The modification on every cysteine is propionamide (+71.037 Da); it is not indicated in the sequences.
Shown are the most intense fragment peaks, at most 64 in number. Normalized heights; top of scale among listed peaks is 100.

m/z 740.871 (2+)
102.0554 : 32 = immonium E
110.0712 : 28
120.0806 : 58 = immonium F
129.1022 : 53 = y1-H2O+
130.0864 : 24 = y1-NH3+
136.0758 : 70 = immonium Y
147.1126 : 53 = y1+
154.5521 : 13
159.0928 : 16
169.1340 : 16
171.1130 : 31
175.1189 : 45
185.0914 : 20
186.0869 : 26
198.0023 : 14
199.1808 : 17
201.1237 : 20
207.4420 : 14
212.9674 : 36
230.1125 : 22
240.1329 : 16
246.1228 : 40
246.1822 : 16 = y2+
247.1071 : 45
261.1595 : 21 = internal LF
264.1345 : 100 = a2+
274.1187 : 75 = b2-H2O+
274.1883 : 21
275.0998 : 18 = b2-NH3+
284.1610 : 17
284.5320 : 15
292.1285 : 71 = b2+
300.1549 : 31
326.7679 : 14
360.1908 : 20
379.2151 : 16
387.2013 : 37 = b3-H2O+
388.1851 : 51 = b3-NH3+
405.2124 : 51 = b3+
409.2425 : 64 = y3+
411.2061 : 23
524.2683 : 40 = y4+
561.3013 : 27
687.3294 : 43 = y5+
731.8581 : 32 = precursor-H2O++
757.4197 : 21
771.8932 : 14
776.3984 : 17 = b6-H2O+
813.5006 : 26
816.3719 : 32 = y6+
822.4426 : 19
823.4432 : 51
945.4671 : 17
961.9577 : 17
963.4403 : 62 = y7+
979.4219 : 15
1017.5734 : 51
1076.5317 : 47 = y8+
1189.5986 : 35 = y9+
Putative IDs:
1. QYILFEYN(deam)YVK (prob. 99%)
Modifications: deamidation on N8; Calculated mass: 1479.7286 Da; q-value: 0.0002; From protein: Dipeptidyl peptidase 4 (DPP4, P81425); Residues: 111-121; Observed mass: 1479.727 Da; Order taken from the database: Q1-Y2

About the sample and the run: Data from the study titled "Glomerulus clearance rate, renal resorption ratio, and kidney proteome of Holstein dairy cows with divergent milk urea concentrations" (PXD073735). The sample comes from Bos taurus. The proteins were cleaved with trypsin. MS/MS acquired on Q Exactive HF.